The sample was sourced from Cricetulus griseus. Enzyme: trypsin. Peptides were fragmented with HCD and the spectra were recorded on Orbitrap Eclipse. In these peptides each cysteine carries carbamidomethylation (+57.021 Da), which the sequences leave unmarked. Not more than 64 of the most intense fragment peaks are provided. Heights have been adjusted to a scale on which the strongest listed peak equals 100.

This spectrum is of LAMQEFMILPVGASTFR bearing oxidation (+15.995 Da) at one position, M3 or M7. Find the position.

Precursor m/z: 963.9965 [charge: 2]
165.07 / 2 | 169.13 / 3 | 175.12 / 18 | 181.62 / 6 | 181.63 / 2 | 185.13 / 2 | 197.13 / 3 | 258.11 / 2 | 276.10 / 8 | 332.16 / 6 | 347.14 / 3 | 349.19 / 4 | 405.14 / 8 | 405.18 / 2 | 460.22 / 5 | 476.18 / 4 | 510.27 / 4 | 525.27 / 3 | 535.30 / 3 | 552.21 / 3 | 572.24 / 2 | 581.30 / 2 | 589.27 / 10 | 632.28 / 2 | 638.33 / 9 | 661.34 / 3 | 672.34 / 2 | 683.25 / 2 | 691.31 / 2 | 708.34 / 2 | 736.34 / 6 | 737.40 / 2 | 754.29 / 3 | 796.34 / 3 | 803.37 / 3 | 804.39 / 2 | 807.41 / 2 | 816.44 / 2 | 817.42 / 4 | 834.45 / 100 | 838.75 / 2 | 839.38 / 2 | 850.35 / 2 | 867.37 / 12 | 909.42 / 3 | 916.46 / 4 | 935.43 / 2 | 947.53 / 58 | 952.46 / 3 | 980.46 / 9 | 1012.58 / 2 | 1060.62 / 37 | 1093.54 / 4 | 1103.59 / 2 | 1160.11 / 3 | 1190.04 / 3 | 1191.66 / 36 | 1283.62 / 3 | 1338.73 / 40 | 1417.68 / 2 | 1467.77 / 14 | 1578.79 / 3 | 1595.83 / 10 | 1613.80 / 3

Checked against y(11) at 1191.66, y(12) at 1338.73 and y(13) at 1467.77: M3 fits, no fit for M7. The modification is placed on M3, which gives LAM[Oxidation]QEFMILPVGASTFR.

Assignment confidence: very strong
Peak identities:
- y(1), 175.12
- y(4), 510.27
- y(5), 581.30
- y(6), 638.33
- y(7), 737.40
- y(8), 834.45
- y(9), 947.53
- y(10), 1060.62
- y(11), 1191.66
- y(12), 1338.73
- y(13), 1467.77
- y(14), 1595.83
- b(2), 185.13
- b(3), 332.16
- b(4), 460.22
- b(5), 589.27
- b(6), 736.34
- b(7), 867.37
- b(8), 980.46
- b(9), 1093.54
- y(8)-18, 816.44
- y(8)-17, 817.42
- y(14)-17, 1578.79
- b(5)-64, 525.27
- b(5)-17, 572.24
- b(6)-64, 672.34
- b(7)-64, 803.37
- b(7)-17, 850.35
- b(8)-64, 916.46
- a(6), 708.34
- a(7), 839.38
- a(8), 952.46
- PV-28 internal, 169.13
- PV internal, 197.13
- QE internal, 258.11
- M[Oxidation]Q internal, 276.10
- AM[Oxidation]Q internal, 347.14
- M[Oxidation]QE internal, 405.14
- QEF internal, 405.18
- AM[Oxidation]QE internal, 476.18
- M[Oxidation]QEF internal, 552.21